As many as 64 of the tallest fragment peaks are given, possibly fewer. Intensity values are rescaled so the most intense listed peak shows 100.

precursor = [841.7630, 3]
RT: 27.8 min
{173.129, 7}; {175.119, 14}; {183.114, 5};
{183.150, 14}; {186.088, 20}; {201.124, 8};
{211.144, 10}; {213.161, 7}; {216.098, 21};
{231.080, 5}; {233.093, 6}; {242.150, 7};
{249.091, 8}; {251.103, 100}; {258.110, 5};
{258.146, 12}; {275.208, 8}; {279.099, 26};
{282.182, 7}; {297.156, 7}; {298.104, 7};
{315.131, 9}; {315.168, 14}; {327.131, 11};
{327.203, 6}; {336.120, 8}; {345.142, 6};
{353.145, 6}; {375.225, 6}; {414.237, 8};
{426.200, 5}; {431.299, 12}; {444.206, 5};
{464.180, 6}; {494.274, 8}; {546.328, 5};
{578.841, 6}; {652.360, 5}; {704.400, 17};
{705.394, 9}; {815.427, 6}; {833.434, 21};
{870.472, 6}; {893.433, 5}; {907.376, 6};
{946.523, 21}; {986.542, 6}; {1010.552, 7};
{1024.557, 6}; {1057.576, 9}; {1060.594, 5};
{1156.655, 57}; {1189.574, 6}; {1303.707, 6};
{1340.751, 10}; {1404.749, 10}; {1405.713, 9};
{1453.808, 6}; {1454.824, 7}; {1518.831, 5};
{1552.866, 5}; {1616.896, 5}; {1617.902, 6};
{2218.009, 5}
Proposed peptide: DYGQESQVVITM[Oxidation]PLLEGTDGVKK [0.99]
Chemical formula: C109H179N27O39S
Monoisotopic mass: 2522.2574 Da
Precursor mass error: +3.9 ppm
Intensity explained: 71%
Cleavages seen: 13 of 22
Source protein: Tyrosine--tRNA ligase (tyrS, A0A0K2GCB0)
Location: 208-230
Stretches of unproven order: D1-Y2, E5-V8, V9-I10, P13-L14, G17-T18, G20-V21
Assigned peaks:
m/z 183.15: int PL-CO
m/z 186.09: int GQ
m/z 211.14: int PL
m/z 213.16: int VI
m/z 216.10: int SQ
m/z 231.08: int TM[Oxidation]-H2O
m/z 249.09: int TM[Oxidation]
m/z 251.10: a2
m/z 258.11: int QE
m/z 275.21: y2
m/z 279.10: b2
m/z 297.16: int SQV-H2O
m/z 315.13: int GQE
m/z 315.17: int SQV
m/z 327.13: int QES-H2O
m/z 327.20: int QVV
m/z 336.12: b3
m/z 345.14: int QES
m/z 414.24: int SQVV
m/z 431.30: y4
m/z 464.18: b4
m/z 546.33: y5
m/z 578.84: y11 2+
m/z 652.36: y12 2+
m/z 704.40: y7
m/z 815.43: y8-H2O
m/z 833.43: y8
m/z 907.38: b8
m/z 946.52: y9
m/z 1156.66: y11
m/z 1303.71: y12
m/z 1340.75: y13-CH4SO
m/z 1404.75: y13
m/z 1616.90: y15
m/z 1617.90: y15 13C

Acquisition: Sample organism: Nitrospira moscoviensis. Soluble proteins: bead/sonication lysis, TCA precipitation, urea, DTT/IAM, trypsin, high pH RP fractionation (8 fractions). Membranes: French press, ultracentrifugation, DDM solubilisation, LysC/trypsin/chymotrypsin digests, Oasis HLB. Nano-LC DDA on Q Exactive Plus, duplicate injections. Recorded for this sample: strain: M-1; genome: NZ_CP011801.1; material: cells; medium: NOB mineral salts medium with nitrite; setting: membrane bioreactor, steady state; extract: membrane protein fraction (DDM solubilised). The digest was prepared with trypsin.